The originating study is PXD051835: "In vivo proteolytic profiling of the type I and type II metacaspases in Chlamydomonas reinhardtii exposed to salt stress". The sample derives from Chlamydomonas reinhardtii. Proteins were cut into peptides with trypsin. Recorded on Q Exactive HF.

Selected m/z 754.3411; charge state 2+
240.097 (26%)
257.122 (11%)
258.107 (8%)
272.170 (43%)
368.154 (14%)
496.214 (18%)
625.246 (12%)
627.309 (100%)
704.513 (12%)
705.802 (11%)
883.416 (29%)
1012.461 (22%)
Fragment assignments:
y_2	272.170
y_5	627.309
y_7	883.416
y_8	1012.461
b_2	240.097
b_3	368.154
b_4	496.214
b_5	625.246
int. QQ	257.122
int. QE	258.107
Assignment: [-17.0265]-QQQQEQQPEEPR (almost certain)
Modifications: cyclisation to pyroglutamate on the N-terminus
Precursor error: -1.5 ppm
Protein: Vacuolar protein sorting-associated protein 54 (CHLRE_02g087551v5, A0A2K3E109)
Protein positions: 1973-1984
Taxon: Chlamydomonas reinhardtii
Measured neutral mass: 1506.668 Da
Residues the ladder does not order: Q1-Q2, P8-E10, P11-R12